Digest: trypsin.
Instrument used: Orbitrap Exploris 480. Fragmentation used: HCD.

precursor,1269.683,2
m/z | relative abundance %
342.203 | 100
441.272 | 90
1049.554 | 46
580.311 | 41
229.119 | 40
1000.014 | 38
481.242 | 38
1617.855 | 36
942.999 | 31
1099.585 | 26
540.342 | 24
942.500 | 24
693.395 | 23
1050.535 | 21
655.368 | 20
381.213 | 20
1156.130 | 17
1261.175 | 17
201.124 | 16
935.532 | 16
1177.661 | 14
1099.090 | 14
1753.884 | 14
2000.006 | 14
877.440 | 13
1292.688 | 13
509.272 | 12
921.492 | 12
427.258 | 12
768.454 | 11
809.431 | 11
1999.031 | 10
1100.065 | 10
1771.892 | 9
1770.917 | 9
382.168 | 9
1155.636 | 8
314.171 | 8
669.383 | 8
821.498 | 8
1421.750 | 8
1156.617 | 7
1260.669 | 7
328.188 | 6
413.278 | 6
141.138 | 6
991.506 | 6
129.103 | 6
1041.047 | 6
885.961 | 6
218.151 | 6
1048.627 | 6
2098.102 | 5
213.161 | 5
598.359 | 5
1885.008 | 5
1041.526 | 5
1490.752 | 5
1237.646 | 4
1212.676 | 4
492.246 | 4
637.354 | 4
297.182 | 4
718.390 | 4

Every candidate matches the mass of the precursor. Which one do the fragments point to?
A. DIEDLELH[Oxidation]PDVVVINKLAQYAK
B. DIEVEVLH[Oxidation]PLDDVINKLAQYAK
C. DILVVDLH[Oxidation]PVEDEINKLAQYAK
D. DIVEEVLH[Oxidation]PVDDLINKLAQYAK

(C)

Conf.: 90%
Fragment ions: y1-H2O 129.103, a2 201.124, internal LV 213.161, y2 218.151, b2 229.119, internal VVD 314.171, internal VDL 328.188, b3 342.203, y3 381.213, a4 413.278, internal LVVD 427.258, b4 441.272, internal VDLH[Oxidation] 481.242, y4-NH3 492.246, y4 509.272, b5 540.342, y5 580.311, b6-H2O 637.354, b6 655.368, y6 693.395, b7 768.454, y14(2+) 809.431, y7 821.498, y15-NH3(2+) 877.440, y15(2+) 885.961, y8 935.532, y16(2+) 942.500, y16(2+) M+1 942.999, y17-NH3(2+) 991.506, y17(2+) 1000.014, y18-NH3(2+) 1041.047, y9 1048.627, y18(2+) 1049.554, y19(2+) 1099.090, y19(2+) M+1 1099.585, y20(2+) 1155.636, y20(2+) M+1 1156.130, y10 1177.661, prec-H2O(2+) 1260.669, prec-NH3(2+) 1261.175, y11 1292.688, y12 1421.750, b13 1490.752, y14 1617.855, y15-NH3 1753.884, y15 1770.917, y17 1999.031, y18 2098.102